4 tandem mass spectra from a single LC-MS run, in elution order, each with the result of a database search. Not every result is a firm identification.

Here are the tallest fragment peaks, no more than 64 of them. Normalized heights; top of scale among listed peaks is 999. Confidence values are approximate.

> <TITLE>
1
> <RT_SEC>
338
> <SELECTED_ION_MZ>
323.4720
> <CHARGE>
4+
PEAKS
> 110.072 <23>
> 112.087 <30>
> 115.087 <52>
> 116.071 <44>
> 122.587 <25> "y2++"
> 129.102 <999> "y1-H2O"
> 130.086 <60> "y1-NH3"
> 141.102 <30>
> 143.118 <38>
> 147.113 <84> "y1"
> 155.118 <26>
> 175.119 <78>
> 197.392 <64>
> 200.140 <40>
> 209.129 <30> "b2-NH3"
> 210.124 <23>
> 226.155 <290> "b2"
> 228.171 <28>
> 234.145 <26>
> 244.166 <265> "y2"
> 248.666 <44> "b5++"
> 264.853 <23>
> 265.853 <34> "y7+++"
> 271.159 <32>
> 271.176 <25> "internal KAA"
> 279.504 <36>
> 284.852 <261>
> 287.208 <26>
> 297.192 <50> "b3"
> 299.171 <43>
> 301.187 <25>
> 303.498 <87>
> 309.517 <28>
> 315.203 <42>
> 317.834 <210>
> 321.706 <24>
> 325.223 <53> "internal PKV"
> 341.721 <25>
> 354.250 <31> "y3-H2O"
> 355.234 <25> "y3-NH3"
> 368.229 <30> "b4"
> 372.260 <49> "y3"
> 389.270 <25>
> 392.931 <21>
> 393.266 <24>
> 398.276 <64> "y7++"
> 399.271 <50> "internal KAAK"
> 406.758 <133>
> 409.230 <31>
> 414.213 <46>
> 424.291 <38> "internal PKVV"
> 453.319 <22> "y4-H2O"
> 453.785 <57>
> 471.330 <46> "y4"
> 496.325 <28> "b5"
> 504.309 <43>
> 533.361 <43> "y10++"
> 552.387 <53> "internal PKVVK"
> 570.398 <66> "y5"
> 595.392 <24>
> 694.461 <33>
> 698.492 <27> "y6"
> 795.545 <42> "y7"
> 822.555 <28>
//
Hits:
- PKAAKPKVVKPK	0.99

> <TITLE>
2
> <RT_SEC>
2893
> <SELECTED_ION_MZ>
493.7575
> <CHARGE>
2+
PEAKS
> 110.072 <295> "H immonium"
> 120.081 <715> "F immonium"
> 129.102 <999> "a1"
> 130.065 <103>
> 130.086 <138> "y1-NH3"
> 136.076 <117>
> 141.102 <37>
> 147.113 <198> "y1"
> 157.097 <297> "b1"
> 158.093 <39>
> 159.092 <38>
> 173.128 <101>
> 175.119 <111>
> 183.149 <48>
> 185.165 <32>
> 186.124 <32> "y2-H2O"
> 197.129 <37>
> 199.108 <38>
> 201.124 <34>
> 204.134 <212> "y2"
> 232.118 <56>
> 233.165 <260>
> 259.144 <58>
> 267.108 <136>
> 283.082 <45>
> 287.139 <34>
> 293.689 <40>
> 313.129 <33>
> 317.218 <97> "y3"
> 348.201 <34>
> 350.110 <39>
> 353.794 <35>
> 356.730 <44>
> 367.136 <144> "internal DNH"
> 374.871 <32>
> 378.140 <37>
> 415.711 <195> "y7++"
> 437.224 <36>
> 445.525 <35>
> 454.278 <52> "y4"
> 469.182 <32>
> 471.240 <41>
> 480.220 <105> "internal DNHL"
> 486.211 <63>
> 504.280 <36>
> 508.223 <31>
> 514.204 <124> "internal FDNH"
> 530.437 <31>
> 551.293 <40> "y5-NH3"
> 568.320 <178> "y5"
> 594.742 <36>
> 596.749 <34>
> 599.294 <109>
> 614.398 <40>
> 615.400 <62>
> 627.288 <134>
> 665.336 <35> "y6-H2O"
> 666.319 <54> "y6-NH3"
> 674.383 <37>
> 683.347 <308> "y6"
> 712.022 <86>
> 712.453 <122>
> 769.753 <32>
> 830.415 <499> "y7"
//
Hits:
- (+43.01)-LFDNHLGK	0.99

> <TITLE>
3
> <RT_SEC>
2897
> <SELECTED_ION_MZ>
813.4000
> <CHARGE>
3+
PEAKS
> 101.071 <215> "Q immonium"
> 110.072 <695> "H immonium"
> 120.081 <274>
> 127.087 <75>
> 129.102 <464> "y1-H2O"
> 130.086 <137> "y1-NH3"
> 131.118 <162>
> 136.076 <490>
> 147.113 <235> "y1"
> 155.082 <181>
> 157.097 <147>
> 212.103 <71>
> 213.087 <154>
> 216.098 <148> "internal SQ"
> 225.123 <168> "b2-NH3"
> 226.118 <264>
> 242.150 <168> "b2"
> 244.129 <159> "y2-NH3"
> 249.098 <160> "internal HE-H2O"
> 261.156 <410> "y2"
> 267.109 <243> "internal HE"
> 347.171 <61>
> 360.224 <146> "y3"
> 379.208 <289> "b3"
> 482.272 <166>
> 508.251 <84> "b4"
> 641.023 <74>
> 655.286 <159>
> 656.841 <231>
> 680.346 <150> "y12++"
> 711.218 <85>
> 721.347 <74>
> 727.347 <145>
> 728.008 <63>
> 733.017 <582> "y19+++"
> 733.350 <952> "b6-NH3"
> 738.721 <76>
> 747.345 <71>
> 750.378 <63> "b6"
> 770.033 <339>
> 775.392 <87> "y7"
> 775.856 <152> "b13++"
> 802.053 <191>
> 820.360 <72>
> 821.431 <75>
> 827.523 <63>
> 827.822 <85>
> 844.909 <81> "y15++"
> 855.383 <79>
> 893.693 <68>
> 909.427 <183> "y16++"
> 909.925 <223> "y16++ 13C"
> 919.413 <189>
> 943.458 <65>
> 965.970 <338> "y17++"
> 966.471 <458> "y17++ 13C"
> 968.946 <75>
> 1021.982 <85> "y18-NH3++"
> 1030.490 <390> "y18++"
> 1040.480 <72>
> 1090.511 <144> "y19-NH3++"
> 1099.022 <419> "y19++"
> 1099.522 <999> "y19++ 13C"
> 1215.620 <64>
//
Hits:
- LQHELEEAEERADIAESQVNK	0.50
- IQHELEEAEERADIAESQVNK	0.50

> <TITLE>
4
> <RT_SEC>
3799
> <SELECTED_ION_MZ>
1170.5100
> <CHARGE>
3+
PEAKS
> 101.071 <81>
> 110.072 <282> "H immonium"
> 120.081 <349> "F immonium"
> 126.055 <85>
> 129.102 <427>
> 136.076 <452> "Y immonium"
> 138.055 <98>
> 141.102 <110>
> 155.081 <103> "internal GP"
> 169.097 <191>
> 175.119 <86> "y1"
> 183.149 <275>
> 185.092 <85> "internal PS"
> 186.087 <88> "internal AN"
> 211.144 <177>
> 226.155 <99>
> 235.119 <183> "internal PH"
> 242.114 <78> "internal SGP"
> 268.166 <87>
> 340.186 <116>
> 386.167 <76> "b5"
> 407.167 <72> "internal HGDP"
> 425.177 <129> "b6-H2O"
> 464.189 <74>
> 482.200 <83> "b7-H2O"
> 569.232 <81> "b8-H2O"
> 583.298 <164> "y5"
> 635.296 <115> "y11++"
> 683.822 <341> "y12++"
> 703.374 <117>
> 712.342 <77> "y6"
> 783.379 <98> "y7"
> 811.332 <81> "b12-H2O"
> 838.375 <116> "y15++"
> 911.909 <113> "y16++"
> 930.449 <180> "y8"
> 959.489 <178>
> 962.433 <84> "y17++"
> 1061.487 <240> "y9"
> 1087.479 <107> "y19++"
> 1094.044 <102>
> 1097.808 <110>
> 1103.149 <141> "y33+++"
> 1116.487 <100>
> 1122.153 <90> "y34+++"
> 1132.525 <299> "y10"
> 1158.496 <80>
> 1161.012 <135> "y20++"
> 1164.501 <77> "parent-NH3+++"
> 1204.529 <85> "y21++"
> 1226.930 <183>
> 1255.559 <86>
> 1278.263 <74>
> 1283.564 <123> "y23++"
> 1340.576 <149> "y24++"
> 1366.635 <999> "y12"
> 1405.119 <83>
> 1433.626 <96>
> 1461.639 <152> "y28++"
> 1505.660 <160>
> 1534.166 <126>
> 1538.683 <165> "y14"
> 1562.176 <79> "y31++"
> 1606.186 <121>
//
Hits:
- GSGPSGGSGGGANGTSFSYTFHGDPHAMFAEFFGGR as its M+1 isotope	0.60
- GSGPSGGSGGGAN(+0.98)GTSFSYTFHGDPHAMFAEFFGGR	0.25

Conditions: Taxon: Homo sapiens. Recorded for this sample: strain: HEK293; material: cells; fraction: 04. Digestion was done with trypsin. Method used for fragmentation: HCD.